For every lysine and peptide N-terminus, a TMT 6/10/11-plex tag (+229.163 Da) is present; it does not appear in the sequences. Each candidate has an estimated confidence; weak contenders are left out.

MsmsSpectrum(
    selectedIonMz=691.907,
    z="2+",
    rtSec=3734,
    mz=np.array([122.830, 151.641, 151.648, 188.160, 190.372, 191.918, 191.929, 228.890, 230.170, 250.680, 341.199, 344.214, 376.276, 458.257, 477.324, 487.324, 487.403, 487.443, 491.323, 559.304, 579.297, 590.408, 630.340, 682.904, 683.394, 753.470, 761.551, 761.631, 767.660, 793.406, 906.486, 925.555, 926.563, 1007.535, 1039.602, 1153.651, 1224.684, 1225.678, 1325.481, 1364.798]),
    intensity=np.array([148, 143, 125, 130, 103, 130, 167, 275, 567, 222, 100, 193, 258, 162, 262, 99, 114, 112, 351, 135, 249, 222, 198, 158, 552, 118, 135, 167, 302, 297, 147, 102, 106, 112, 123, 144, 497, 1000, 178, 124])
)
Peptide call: NNTAYLTK
P(correct): 99%
Chemical formula: C56[13C]8H105N13[15N]2O18
Backbone bonds with an ion: 7 of 7
Measured neutral mass: 1381.799 Da
Assigned peaks: tag ion (230.170), precursor-NH3^2 (683.394), b(5) (793.406), y(2) (477.324), y(1) (376.276), y(3) (590.408), b(4) (630.340), b(1) (344.214), b(2) (458.257), precursor-H2O^2 (682.904), b(6) (906.486), b(3) (559.304), y(7) (1039.602), y(4) (753.470), b(7) (1007.535), y(6) M+1 (926.563), y(6) (925.555)

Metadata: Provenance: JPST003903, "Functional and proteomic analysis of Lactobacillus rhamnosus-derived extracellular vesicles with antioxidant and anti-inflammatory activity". The sample was prepared from Lacticaseibacillus rhamnosus. The study compares the proteomes of naturally secreted extracellular vesicles (EVs) and artificially generated cell-derived vesicles (CDVs) from a water kefir isolate of Lactobacillus rhamnosus. The vesicle types were also compared in antioxidant and anti-inflammatory cell assays. Six samples were TMT 6-plex labelled and pooled into one LC-MS/MS run. Vesicles lysed in 8 M urea, reduced with DTT, alkylated with iodoacetamide, trypsin digested, C18 desalted, TMT 6-plex labelled and pooled; nano-LC on PepMap C18 50 cm, 180 min gradient, Orbitrap Exploris 480. The protease used was trypsin. These are HCD spectra.